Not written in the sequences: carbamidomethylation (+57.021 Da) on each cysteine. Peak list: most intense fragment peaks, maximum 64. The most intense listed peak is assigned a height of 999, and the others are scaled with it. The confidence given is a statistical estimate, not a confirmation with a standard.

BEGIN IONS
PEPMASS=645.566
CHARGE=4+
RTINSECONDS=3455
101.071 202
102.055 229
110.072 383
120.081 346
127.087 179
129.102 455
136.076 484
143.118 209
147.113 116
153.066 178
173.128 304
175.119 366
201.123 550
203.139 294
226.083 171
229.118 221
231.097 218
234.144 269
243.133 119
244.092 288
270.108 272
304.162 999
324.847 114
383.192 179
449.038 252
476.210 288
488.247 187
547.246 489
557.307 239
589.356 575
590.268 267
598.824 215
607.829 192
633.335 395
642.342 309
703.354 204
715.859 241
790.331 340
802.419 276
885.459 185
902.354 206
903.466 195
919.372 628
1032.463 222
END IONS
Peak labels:
imm E: 102.055
imm H: 110.072
a2: 173.128
y1: 175.119
b2: 201.123
internal-EN-H2O: 226.083
internal-LD: 229.118
internal-IE: 243.133
internal-EN: 244.092
y2: 304.162
y4: 476.210
y5: 547.246
b10^2: 557.307
b5: 590.268
b11-H2O^2: 598.824
b11^2: 607.829
b12-H2O^2: 642.342
b6: 703.354
b13-H2O^2: 715.859
y7: 790.331
b7: 802.419
b8-H2O: 885.459
y8-NH3: 902.354
b8: 903.466
y8: 919.372
y9: 1032.463
Possible peptides:
1) SLDHHIVTPLTSM[Oxidation]VIENEAGDER 98%
Modifications: oxidation on M13 | Formula: C108H175N31O40S | Theoretical neutral mass: 2578.2333 Da | Cleavages seen: 14 of 22 | Source protein: Inter-alpha-trypsin inhibitor heavy chain 2 (ITIH2, F7DAF6) | Cleavage: one end was not made by the enzyme

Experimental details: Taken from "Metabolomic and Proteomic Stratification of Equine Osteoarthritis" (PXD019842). The sample was prepared from Equus caballus. Sample conditions: material: synovial fluid; extract: ProteoMiner depleted. Proteolytic enzyme: trypsin. Instrument: Q Exactive.